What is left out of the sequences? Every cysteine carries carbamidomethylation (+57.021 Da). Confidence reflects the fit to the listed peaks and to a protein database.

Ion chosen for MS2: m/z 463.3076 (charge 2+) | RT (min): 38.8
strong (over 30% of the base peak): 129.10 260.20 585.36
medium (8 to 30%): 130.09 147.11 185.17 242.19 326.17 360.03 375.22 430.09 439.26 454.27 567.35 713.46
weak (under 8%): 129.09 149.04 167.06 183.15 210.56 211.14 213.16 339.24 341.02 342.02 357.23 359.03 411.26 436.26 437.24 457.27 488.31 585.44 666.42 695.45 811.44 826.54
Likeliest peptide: VLKPIDIK
Assignment confidence: almost certain
Elemental formula: C44H80N10O11
Theoretical neutral mass: 924.6008 Da
From protein: UDP-N-acetylglucosamine 1-carboxyvinyltransferase (murA, Q18CL1)
Location: 293-300
Organism: Clostridioides difficile
Ion assignments: 129.10 [y1-18], 130.09 [y1-17], 147.11 [y1], 185.17 [a2], 211.14 [b4-17^2], 213.16 [b2], 242.19 [y2-18], 260.20 [y2], 326.17 [internal-PID], 339.24 [internal-LKP], 357.23 [y6^2], 375.22 [y3], 439.26 [internal-PIDI], 454.27 [internal-KPID], 488.31 [y4], 567.35 [y5-18], 585.36 [y5], 666.42 [b6], 695.45 [y6-18], 713.46 [y6], 826.54 [y7]

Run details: The sample derives from Clostridioides difficile 630. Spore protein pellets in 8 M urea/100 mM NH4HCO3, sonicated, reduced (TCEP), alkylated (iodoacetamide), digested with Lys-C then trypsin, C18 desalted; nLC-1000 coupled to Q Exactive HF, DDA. Enzymatic digestion was performed using trypsin. The measurements used Q Exactive HF as the mass spectrometer and HCD for fragmentation.